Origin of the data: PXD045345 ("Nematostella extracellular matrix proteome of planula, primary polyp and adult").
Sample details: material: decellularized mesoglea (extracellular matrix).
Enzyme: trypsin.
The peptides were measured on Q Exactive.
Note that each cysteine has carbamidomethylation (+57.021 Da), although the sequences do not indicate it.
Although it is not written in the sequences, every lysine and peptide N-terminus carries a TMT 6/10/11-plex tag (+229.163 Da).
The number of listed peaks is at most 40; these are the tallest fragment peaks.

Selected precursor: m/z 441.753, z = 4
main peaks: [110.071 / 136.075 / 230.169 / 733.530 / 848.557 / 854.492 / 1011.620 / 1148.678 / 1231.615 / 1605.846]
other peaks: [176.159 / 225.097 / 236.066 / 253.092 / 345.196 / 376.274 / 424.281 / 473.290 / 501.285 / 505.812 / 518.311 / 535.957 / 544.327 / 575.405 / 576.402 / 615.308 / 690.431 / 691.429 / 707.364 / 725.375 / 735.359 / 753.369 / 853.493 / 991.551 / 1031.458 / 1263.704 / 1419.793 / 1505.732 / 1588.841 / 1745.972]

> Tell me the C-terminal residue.
The residue is lysine (K).

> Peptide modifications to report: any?
Yes, deamidation on N1.

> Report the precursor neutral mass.
In daltons, 1762.983, from (m/z − 1.00728) × 4.

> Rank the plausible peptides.
N(deam)GVDHYDKK
Match probability: 99%

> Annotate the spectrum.
imm H: 110.071
imm Y: 136.075
DH-28 internal: 225.097
tag ion: 230.169
DH internal: 253.092
b1: 345.196
y1: 376.274
a3: 473.290
b3: 501.285
a5: 725.375
y2: 733.530
b5-18: 735.359
b5: 753.369
y3: 848.557
y4: 1011.620
b7: 1031.458
y5: 1148.678
y6: 1263.704
y8: 1419.793

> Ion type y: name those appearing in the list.
y1, y2, y3, y4, y5, y6 and y8.

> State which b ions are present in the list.
b1, b3, b5 and b7.